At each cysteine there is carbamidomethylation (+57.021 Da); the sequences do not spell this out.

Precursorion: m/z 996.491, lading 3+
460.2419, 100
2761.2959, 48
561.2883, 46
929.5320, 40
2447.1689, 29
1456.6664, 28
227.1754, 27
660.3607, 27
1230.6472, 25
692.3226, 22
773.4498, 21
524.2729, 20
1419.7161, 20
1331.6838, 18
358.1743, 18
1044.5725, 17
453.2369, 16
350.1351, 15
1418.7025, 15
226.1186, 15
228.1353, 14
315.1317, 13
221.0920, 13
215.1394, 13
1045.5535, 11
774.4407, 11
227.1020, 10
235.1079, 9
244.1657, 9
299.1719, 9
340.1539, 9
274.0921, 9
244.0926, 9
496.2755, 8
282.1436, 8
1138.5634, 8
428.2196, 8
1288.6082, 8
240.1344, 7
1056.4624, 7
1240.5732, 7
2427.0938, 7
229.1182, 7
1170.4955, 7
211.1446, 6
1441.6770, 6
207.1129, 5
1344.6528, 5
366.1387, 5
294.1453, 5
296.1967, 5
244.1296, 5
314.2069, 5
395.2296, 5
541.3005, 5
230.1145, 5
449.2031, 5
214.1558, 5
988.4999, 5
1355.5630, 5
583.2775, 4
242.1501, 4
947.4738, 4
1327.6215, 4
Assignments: b_2 227.1754 | internal-IVT-H2O 296.1967 | internal-LGQ 299.1719 | internal-IVT 314.2069 | internal-GQE 315.1317 | b_4-NH3 395.2296 | y_4 460.2419 | b_5-NH3 524.2729 | b_5 541.3005 | y_5 561.2883 | y_6 660.3607 | y_7 773.4498 | y_9 929.5320 | y_10 1044.5725 | b_10 1056.4624 | y_11 1230.6472 | b_12 1240.5732 | y_24^2 1288.6082 | b_13 1327.6215 | y_12 1331.6838 | y_13 1418.7025 | y_13 iso1 1419.7161 | b_14 1456.6664 | y_23 2447.1689 | y_26 2761.2959
Candidate peptides:
- ILGQEGDASYLASEISTWDGVIVTPSEK + a sodium ion in place of a proton (+21.982 Da) (site open) (prob. 90%)
Taxon: Mus musculus

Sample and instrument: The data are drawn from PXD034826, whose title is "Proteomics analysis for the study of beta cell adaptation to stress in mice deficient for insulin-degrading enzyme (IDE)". The sample originates from Mus musculus. Recorded for this sample: strain: NOD; material: pancreatic islets. Protease: trypsin. Acquired on timsTOF. Fragment peaks have been charge-reduced to 1+ wherever their charge could be determined.